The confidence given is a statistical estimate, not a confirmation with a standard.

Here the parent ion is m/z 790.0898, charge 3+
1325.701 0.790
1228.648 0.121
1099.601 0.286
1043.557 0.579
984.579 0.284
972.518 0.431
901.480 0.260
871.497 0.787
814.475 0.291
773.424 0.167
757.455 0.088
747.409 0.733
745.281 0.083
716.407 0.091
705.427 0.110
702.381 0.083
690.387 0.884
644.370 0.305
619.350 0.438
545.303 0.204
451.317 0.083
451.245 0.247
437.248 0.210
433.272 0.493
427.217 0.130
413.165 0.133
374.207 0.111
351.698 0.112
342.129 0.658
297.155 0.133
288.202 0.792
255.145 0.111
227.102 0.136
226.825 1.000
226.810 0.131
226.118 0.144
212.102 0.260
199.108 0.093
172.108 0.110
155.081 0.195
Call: [TMTpro]-QWAGPGAAPEDIGGIVAADLR (very high, 99%)
Chemical formula: C99[13C]7H167N27[15N]2O32
Matched intensity: 77%
Bond coverage: 16 of 20
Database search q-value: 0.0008
Observed mass: 2367.248 Da
Termini: one end was not made by the enzyme
Assigned peaks: 288.202: y2, 545.303: y5, 644.370: y6, 757.455: y7, 814.475: y8, 871.497: y9, 984.579: y10, 1099.601: y11, 1228.648: y12, 1325.701: y13, 433.272: b1, 619.350: b2, 690.387: b3, 747.409: b4, 901.480: b6, 972.518: b7, 1043.557: b8, 155.081: GP internal, 199.108: PE-CO internal, 212.102: GPG internal, 226.118: AGP internal, 227.102: PE internal, 297.155: PGAA internal, 342.129: PED internal, 413.165: APED internal

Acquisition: Digested with trypsin. The mass spectrometer used for acquisition was Orbitrap Fusion Lumos.